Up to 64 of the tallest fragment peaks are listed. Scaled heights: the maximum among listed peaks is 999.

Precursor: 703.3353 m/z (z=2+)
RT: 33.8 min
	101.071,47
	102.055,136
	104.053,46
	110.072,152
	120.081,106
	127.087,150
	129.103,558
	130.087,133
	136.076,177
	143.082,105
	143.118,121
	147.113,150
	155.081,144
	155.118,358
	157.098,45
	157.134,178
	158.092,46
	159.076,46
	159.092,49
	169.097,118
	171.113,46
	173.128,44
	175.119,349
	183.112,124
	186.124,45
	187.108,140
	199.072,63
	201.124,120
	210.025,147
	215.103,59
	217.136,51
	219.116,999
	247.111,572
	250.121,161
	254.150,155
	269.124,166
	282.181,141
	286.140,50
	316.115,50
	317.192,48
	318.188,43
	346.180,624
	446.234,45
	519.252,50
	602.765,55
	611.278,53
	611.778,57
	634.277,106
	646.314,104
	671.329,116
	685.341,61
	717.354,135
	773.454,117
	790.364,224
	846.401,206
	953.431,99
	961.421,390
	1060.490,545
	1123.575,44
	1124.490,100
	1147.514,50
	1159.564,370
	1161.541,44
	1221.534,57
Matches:
- ALPGNYGVDETNR (strong)
Calculated mass: 1404.6634 Da
Backbone bonds with an ion: 7 of 12
Protein: Uncharacterized protein (PANT1444_LOCUS21283, A0A7S0I5K1)
Protein positions: 230-242
Protein's organism: Phaeocystis antarctica
Peak identities:
| m/z | ion |
|---|---|
| 175.119 | y1+ |
| 519.252 | y4+ |
| 634.277 | y5+ |
| 790.364 | y7+ |
| 953.431 | y8+ |
| 1124.490 | y10+ |
| 1221.534 | y11+ |
| 611.278 | y11++ |
| 282.181 | b3+ |
| 158.092 | y1-NH3+ |
| 602.765 | y11-NH3++ |
| 157.134 | a2+ |
| 102.055 | imm E |
| 136.076 | imm Y |
| 611.778 | y11++ isotope |

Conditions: Derived from Phaeocystis antarctica. The digest was prepared with trypsin. Measurements were performed with Q Exactive as the instrument.